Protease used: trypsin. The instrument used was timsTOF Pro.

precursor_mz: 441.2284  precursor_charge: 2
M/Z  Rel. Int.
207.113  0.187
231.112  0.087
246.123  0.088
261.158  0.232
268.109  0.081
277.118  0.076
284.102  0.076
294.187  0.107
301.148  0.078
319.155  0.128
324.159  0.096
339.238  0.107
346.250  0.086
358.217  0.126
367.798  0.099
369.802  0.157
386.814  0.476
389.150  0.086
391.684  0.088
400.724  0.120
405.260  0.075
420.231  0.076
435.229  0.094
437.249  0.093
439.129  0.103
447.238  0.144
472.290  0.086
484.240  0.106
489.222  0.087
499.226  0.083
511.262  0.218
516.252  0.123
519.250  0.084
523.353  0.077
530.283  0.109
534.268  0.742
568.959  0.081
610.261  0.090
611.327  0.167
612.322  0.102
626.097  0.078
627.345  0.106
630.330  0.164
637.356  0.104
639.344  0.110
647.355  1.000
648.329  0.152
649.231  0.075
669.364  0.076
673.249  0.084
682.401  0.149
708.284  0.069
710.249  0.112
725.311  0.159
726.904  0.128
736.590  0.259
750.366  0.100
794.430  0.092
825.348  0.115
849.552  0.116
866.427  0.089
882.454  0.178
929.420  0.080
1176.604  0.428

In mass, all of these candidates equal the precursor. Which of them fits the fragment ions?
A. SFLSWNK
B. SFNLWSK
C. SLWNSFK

SFLSWNK, candidate A. The number of matched b and y ions is 6 for A, 3 for B and 2 for C.

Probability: 0.99
Fragment matches: 207.113 a2 | 261.158 y2 | 435.229 b4 | 447.238 y3 | 516.252 y4-H2O | 534.268 y4 | 630.330 y5-NH3 | 647.355 y5 | 794.430 y6